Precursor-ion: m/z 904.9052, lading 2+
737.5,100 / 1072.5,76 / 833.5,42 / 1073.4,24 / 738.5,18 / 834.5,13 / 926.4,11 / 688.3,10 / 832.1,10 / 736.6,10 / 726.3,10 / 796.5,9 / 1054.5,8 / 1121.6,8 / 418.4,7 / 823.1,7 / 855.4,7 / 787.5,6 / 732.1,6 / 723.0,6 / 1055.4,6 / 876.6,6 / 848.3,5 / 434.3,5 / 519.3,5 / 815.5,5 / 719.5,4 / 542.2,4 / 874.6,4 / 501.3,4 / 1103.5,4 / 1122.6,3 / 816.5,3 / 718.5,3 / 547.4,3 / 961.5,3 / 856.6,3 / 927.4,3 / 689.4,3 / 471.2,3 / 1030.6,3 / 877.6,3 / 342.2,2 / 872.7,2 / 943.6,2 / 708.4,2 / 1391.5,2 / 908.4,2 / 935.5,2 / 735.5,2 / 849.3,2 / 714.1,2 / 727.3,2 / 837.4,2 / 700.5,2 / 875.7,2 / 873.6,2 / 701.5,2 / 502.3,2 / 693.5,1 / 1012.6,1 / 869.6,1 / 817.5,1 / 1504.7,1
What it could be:
1) [iTRAQ8plex]-LTW[Dioxidation]HSC[Carbamidomethyl]PEDEAQ 90%
Modifications: an iTRAQ 8-plex tag on the N-terminus, dioxidation on W3 and carbamidomethylation on C6 | Molecular formula: C69[13C]7H113N20[15N]O28S | Calculated monoisotopic mass: 1807.7990 Da | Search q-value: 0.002 | Neutral mass: 1807.796 Da | Residues the ladder does not order: P7-E10
Peak annotations: b1 at 418.4; b2-H2O at 501.3; b2-H2O 13C at 502.3; b2 at 519.3; y6 at 688.3; y6 13C at 689.4; b3-H2O at 719.5; b3 at 737.5; b3 13C at 738.5; b10++ at 796.5; b11++ at 832.1; y7 at 848.3; y7 13C at 849.3; b4 at 874.6; b4 13C at 875.7; y8 at 935.5; b5-H2O at 943.6; b5 at 961.5; y9-H2O at 1054.5; y9 at 1072.5; y9 13C at 1073.4; b6-H2O at 1103.5; b6 at 1121.6; b6 13C at 1122.6; y11 at 1391.5

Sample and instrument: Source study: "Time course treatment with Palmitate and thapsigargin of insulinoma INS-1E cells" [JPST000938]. Species of origin: Rattus rattus. Sample details: material: INS-1E insulinoma cells; strain: INS-1E. Protease used: trypsin. Acquisition: CID on LTQ Orbitrap Velos. Expect fragment mass errors of up to 0.5 m/z.